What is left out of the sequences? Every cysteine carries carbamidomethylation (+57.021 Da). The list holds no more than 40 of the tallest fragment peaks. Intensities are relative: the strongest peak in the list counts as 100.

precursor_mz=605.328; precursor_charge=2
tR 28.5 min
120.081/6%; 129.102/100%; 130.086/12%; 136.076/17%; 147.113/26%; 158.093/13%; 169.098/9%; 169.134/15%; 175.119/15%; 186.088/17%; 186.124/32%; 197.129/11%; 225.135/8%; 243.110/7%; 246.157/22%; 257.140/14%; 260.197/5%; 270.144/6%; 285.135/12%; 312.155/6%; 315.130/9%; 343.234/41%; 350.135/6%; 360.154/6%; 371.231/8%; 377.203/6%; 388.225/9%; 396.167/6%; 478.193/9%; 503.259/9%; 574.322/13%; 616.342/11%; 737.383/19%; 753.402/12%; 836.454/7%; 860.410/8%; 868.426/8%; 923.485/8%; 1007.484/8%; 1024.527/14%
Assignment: GKTSVYGEQLK (prob. 99%)
Matched intensity: 53% | Protein match: Small ribosomal subunit protein uS4 (rpsD, Q73LC2) | Species: Treponema denticola
Matched peaks:
120.081/6% (?); 129.102/100% (y1-H2O); 130.086/12% (y1-NH3); 136.076/17% (imm Y); 147.113/26% (y1); 158.093/13% (?); 169.098/9% (b2-NH3); 169.134/15% (?); 175.119/15% (?); 186.088/17% (?); 186.124/32% (b2); 197.129/11% (?); 225.135/8% (?); 243.110/7% (?); 246.157/22% (?); 257.140/14% (?); 260.197/5% (y2); 270.144/6% (b3-NH3); 285.135/12% (?); 312.155/6% (?); 315.130/9% (GEQ internal); 343.234/41% (?); 350.135/6% (YGE internal); 360.154/6% (?); 371.231/8% (y3-NH3); 377.203/6% (?); 388.225/9% (?); 396.167/6% (?); 478.193/9% (YGEQ internal); 503.259/9% (?); 574.322/13% (y5); 616.342/11% (?); 737.383/19% (y6); 753.402/12% (?); 836.454/7% (y7); 860.410/8% (?); 868.426/8% (?); 923.485/8% (y8); 1007.484/8% (?); 1024.527/14% (y9)

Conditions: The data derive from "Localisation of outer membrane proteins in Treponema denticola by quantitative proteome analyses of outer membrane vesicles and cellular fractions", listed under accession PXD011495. Sample origin: Treponema denticola ATCC 35405. Sample conditions: strain: ATCC 35405. Enzymatic digestion was performed using trypsin. Setup: Q Exactive, HCD.